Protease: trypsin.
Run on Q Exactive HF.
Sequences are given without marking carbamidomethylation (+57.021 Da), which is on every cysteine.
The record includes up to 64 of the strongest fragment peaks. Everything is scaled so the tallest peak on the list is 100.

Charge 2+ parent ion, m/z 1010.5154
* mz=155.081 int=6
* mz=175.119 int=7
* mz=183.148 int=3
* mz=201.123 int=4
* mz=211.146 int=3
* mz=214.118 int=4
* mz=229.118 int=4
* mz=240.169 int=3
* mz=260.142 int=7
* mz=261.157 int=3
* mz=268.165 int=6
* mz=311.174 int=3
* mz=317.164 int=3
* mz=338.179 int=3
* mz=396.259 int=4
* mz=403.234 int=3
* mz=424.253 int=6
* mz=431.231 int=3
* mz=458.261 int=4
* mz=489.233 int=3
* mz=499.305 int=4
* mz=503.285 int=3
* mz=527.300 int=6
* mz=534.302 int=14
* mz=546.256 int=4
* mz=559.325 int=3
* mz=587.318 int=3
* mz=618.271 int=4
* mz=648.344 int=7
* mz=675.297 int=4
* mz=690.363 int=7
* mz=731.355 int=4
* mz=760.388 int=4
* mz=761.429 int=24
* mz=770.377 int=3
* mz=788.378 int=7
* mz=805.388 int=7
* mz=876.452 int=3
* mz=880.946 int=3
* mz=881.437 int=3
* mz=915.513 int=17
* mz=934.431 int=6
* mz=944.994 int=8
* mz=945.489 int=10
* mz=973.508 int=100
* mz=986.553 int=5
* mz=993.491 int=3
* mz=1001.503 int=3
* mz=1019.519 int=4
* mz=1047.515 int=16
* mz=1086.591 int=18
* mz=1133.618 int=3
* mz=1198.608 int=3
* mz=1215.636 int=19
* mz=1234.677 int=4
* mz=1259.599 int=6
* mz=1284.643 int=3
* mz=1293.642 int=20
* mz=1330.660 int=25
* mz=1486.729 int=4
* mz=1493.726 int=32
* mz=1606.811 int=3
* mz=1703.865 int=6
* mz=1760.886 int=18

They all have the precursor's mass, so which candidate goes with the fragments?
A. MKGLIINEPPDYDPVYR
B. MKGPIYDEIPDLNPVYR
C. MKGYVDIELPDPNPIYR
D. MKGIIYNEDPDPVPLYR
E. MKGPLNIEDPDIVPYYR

Which one? B, MKGPIYDEIPDLNPVYR. Matched b and y ions per candidate: 10 for A, 25 for B, 8 for C, 8 for D and 12 for E.

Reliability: 0.99
Labelled peaks: 175.12 (y1 +R), 338.18 (y2 +Y), 534.30 (y4 +PV), 648.34 (y5 +N), 761.43 (y6 +L), 876.45 (y7 +D), 973.51 (y8 +P), 1086.59 (y9 +I), 1215.64 (y10 +E), 1330.66 (y11 +D), 1493.73 (y12 +Y), 1606.81 (y13 +I), 1703.87 (y14 +P), 1760.89 (y15 +G), 880.95 (y15++), 944.99 (y16++ +K), 260.14 (b2 +MK), 317.16 (b3 +G), 527.30 (b5 +PI), 690.36 (b6 +Y), 805.39 (b7 +D), 934.43 (b8 +E), 1047.52 (b9 +I), 1259.60 (b11 +PD), 1486.73 (b13 +LN), 1198.61 (y10-NH3), 499.31 (a5), 1019.52 (a9), 1001.50 (precursor-H2O++), 155.08 (int GP), 183.15 (int PI-CO), 201.12 (int DL-CO), 211.15 (int PI), 229.12 (int DL), 268.17 (int GPI), 311.17 (int NPV), 396.26 (int KGPI), 424.25 (int LNPV), 431.23 (int GPIY), 489.23 (int PIYD), 618.27 (int PIYDE), 731.36 (int PIYDEI), 945.49 (y16++ isotope)